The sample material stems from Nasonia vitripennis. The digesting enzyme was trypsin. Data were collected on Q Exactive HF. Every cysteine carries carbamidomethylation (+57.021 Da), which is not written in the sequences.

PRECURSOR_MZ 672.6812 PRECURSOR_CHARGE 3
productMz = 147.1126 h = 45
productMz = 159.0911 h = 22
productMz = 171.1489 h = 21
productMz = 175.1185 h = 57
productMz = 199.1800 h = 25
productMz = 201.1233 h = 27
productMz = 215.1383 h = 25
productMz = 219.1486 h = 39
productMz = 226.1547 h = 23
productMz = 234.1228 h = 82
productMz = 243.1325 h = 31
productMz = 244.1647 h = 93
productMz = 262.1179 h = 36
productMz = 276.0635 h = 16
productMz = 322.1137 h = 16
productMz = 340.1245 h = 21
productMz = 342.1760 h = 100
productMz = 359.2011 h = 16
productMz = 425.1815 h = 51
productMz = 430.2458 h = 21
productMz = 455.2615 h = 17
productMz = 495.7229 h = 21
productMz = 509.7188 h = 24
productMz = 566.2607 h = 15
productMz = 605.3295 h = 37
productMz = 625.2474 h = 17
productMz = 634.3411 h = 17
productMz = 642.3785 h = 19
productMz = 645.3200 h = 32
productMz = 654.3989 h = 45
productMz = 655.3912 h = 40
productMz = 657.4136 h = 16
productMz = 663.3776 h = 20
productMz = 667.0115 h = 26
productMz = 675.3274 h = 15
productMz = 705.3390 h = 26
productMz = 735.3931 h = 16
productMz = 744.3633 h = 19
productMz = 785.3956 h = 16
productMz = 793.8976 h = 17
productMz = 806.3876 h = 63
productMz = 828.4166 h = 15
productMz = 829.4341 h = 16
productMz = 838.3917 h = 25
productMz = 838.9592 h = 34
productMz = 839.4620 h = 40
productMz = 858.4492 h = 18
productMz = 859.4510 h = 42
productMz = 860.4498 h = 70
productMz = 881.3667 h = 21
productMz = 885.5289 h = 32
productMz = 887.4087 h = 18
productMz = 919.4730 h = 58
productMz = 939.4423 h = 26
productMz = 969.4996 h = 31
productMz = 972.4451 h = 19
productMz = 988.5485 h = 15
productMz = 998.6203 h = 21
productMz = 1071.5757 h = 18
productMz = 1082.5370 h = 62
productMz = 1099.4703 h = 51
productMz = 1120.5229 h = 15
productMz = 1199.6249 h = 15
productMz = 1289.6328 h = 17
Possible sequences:
#1 DSHGEVQQHLLDKVWPK | 99%
Mass error: -0.3 ppm | Explained intensity: 26% | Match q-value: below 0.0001
Matched peaks:
y1: 147.1126
Imm-W: 159.0911
y2-H2O: 226.1547
y2: 244.1647
b3-H2O: 322.1137
b3: 340.1245
y3: 430.2458
b9++: 509.7188
b10++: 566.2607
y15+++: 605.3295
y16+++: 634.3411
y5: 657.4136
prec-NH3+++: 667.0115
b13++: 744.3633
b14++: 793.8976
y14++: 838.9592
y14++ isotope: 839.4620
b8: 881.3667